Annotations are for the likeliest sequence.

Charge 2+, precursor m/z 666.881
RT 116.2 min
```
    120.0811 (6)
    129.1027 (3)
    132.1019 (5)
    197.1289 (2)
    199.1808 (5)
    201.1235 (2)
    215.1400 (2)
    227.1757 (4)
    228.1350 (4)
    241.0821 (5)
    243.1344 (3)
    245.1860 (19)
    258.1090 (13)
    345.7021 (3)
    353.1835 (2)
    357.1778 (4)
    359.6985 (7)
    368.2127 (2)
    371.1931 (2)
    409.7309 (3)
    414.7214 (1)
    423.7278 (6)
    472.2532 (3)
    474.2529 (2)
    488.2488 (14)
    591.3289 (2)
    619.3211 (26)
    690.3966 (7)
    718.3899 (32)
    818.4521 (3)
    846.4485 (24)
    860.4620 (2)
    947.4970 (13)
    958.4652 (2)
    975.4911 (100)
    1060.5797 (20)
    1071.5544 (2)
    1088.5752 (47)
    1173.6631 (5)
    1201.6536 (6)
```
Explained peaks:
132.1019  y1
245.1860  y2
472.2532  b4
619.3211  b5
718.3899  b6
359.6985  b6++
846.4485  b7
423.7278  b7++
975.4911  b8
488.2488  b8++
1088.5752  b9
1201.6536  b10
227.1757  y2-H2O
414.7214  b7-H2O++
958.4652  b8-NH3
1071.5544  b9-NH3
591.3289  a5
690.3966  a6
818.4521  a7
947.4970  a8
1060.5797  a9
1173.6631  a10
201.1235  internal-SL
215.1400  internal-EL-CO
228.1350  internal-VQ
243.1344  internal-EL
258.1090  internal-QE
353.1835  internal-QEL-H2O
357.1778  internal-VQE
371.1931  internal-QEL
120.0811  imm F
Putative peptide: DRSLFVQELLL (0.99)
Calculated monoisotopic mass: 1331.7449 Da | Share of listed intensity explained: 93% | Bond coverage: 7 of 10 | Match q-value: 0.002 | Measured neutral mass: 1331.747 Da | Peptide ends: one end was not made by the enzyme | Residues the ladder does not order: D1-L4

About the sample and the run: Proteolysis: Asp-N. Mass spectrometer: Orbitrap Exploris 480. Fragmentation method: HCD.